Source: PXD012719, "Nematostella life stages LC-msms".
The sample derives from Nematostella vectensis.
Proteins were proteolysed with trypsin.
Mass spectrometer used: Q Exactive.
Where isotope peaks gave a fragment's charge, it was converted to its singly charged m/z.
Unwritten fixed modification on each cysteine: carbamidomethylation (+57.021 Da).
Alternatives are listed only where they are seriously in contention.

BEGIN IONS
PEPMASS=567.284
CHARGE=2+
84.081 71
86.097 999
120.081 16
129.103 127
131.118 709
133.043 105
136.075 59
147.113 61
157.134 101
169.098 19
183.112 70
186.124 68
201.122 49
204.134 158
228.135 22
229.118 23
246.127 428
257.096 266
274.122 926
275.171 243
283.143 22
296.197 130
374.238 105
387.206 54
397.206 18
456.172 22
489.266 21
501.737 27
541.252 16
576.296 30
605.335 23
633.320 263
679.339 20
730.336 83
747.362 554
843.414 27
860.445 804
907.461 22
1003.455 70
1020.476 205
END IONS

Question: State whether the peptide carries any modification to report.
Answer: No reportable modification.

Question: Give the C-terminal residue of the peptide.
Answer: Lysine (K)

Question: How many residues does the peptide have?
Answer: Its length is 11 residues.

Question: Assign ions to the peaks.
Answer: 147.11: y1 +K, 204.13: y2 +G, 275.17: y3 +A, 374.24: y4 +V, 489.27: y5 +D, 576.30: y6 +S, 633.32: y7 +G, 747.36: y8 +N, 860.45: y9 +L, 1020.48: y10 +C, 274.12: b2 +LC, 387.21: b3 +L, 129.10: y1-H2O, 186.12: y2-H2O, 730.34: y8-NH3, 843.41: y9-NH3, 1003.46: y10-NH3, 501.74: y10-H2O++, 246.13: a2, 228.14: internal LN, 84.08: immonium K-NH3, 86.10: immonium L/I, 133.04: immonium C(cam)

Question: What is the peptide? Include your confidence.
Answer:
1) LCLNGSDVAGK 99%

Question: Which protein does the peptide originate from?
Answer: Uncharacterized protein (NEMVEDRAFT_v1g244734, A7SEN9), residues 288 to 298.

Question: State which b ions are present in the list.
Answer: b2 and b3.

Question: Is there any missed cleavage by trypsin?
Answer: Count: 0.

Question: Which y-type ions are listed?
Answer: y1, y2, y3, y4, y5, y6, y7, y8, y9 and y10.